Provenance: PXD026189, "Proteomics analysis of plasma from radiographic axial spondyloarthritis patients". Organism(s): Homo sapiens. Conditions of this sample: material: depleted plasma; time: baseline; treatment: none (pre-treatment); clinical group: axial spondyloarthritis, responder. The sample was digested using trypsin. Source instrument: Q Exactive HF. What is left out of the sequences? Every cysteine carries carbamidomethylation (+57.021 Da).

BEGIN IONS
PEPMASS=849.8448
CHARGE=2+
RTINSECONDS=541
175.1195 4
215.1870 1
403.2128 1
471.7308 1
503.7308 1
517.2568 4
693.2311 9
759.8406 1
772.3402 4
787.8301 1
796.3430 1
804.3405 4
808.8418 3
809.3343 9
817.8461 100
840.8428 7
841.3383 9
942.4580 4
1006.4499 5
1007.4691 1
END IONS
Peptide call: KCCEDGM[+15.9949]RENPMR (90%)
Modifications: oxidation on M7 | Formula: C63H107N23O24S4 | Monoisotopic mass: 1697.6742 Da | Bonds covered: 4 of 12 | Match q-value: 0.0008 | Measured neutral mass: 1697.675 Da
Identified fragments:
m/z 817.85: parent-CH4SO++
m/z 841.34: parent-NH3++
m/z 693.23: b5
m/z 840.84: parent-H2O++
m/z 1006.45: y8
m/z 517.26: y4
m/z 175.12: y1
m/z 942.46: y8-CH4SO
m/z 403.21: y3
m/z 471.73: y8-CH4SO++
m/z 503.73: y8++